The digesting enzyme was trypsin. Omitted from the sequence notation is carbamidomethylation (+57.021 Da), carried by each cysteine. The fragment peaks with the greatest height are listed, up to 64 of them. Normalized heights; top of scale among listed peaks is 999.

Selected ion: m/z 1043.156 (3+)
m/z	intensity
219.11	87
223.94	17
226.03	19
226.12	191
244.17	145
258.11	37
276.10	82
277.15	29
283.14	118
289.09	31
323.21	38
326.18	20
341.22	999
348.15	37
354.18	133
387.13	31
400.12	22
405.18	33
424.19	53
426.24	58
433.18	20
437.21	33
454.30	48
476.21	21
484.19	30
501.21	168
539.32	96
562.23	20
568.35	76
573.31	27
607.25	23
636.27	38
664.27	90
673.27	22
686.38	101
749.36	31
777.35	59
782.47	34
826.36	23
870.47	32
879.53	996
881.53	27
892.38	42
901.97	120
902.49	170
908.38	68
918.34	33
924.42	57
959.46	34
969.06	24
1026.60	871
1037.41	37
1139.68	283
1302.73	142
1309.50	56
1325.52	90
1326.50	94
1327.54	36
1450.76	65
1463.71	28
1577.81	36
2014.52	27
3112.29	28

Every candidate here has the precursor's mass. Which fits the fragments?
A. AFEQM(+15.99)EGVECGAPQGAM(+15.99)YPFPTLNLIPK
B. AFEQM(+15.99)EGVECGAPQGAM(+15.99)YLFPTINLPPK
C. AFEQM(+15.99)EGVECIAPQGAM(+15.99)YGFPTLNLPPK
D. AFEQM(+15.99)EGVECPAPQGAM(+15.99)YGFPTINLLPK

B: AFEQM(+15.99)EGVECGAPQGAM(+15.99)YLFPTINLPPK. b and y ions matched to peaks: 11 for A, 17 for B, 12 for C and 6 for D.

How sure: 0.99
Ion assignments: {"y2": 244.17, "y3": 341.22, "y4": 454.30, "y5": 568.35, "y7": 782.47, "y8": 879.53, "y9": 1026.60, "y10": 1139.68, "y11": 1302.73, "y14": 1577.81, "y16 2+": 901.97, "b2": 219.11, "b3": 348.15, "b4": 476.21, "b8": 908.38, "b9": 1037.41, "b12": 1325.52, "y3-H2O": 323.21, "int. PQ": 226.12, "int. EQ": 258.11, "int. QM(+15.99)": 276.10, "int. YL": 277.15, "int. PQG": 283.14, "int. CGA": 289.09, "int. GAPQ": 354.18, "int. FEQ": 405.18, "int. M(+15.99)YL": 424.19, "int. PTIN": 426.24, "int. M(+15.99)EGV": 433.18, "int. PQGAM(+15.99)": 501.21, "int. PTINL": 539.32, "int. PQGAM(+15.99)Y": 664.27}